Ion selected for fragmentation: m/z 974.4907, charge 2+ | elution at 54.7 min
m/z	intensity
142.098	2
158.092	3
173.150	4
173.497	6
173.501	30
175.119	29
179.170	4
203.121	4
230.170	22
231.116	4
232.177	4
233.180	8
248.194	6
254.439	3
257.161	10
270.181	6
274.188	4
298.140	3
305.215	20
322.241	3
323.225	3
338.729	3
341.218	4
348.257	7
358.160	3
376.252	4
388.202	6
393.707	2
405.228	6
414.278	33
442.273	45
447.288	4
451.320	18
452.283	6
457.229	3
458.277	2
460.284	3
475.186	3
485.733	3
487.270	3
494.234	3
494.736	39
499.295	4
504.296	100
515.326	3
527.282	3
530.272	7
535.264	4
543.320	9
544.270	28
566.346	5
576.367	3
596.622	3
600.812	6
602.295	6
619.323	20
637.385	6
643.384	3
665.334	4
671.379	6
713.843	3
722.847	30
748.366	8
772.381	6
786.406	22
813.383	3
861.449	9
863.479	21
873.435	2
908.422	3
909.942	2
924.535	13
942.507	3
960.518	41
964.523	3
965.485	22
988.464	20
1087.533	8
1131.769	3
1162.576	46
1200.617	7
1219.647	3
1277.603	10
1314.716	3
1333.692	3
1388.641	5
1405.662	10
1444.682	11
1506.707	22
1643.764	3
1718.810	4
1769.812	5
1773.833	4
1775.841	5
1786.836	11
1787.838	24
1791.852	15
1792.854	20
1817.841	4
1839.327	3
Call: (tmtpro)-HTQDSDVIEDVMVR, 0.99
Modified residues: a TMTpro tag on the N-terminus
Calculated monoisotopic mass: 1946.9692 Da
Error: -1.2 ppm
Matched intensity: 63%
Stretches of unproven order: none
Peak identities:
- y1-NH3, 158.09
- y1, 175.12
- internal VM-CO, 203.12
- internal VM, 231.12
- y2-NH3, 257.16
- y2, 274.19
- tag ion, 305.22
- internal IED, 358.16
- y3-NH3, 388.20
- y3, 405.23
- a1, 414.28
- b1, 442.27
- internal DVIE, 457.23
- internal EDVM, 475.19
- y4-NH3, 487.27
- y4, 504.30
- a2, 515.33
- b7-H2O 2+, 535.26
- b2, 543.32
- b7 2+, 544.27
- b8 2+, 600.81
- y5-NH3, 602.30
- y5, 619.32
- a3, 643.38
- b9 2+, 665.33
- b3, 671.38
- b10-H2O 2+, 713.84
- b10 2+, 722.85
- y6, 748.37
- b11 2+, 772.38
- b4, 786.41
- y7, 861.45
- b5, 873.44
- y8-H2O, 942.51
- y8, 960.52
- p-H2O 2+, 965.49
- b6, 988.46
- b7, 1087.53
- y10, 1162.58
- b8, 1200.62
- y11, 1277.60
- y12-NH3, 1388.64
- y12, 1405.66
- b10, 1444.68
- y13, 1506.71

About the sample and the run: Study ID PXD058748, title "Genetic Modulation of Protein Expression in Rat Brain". The sample originates from Rattus norvegicus. Recorded for this sample: material: whole brain. Protease used: trypsin. Which instrument and fragmentation? Orbitrap Fusion and HCD.